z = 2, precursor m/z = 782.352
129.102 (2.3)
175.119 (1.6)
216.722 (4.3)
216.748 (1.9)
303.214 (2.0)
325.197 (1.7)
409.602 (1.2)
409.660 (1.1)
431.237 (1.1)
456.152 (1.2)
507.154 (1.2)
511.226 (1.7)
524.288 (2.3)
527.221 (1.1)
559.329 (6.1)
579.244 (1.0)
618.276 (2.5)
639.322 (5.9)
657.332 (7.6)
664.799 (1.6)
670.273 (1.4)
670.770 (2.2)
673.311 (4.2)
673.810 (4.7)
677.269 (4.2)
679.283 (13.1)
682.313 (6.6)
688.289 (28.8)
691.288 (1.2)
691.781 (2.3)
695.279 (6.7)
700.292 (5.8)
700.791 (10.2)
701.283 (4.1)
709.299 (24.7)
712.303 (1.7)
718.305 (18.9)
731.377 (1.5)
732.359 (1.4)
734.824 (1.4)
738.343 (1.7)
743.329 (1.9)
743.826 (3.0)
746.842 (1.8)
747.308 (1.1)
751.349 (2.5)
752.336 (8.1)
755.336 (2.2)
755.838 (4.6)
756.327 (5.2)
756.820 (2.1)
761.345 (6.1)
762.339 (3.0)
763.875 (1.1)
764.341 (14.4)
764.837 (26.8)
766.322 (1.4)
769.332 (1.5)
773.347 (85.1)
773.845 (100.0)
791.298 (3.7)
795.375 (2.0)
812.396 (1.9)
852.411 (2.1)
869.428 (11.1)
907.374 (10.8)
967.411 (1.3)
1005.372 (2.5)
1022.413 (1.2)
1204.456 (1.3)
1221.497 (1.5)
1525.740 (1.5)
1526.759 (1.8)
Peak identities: {"129.102": "y1-H2O+", "303.214": "y2+", "559.329": "y5+", "618.276": "y10++", "673.311": "y11-H2O++", "673.810": "y11-NH3++", "682.313": "y11++", "695.279": "y6-NH3+", "700.292": "b12-H2O++", "700.791": "b12-NH3++", "709.299": "b12++", "712.303": "y6+", "746.842": "y12++", "769.332": "y7+", "773.347": "precursor-H2O++", "773.845": "precursor-NH3++", "795.375": "b6+", "852.411": "b7+", "1005.372": "b8+", "1204.456": "b10+"}
Best match: AEQFYRGDAQGRK + a calcium ion in place of two protons (+37.947 Da) (site open)
Estimated confidence: 90%
Taxon: Mus musculus | Measured neutral mass: 1562.689 Da

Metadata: Sample origin: Mus musculus. For digestion, trypsin was used. The spectra come from Q Exactive HF-X, and fragmentation was by HCD.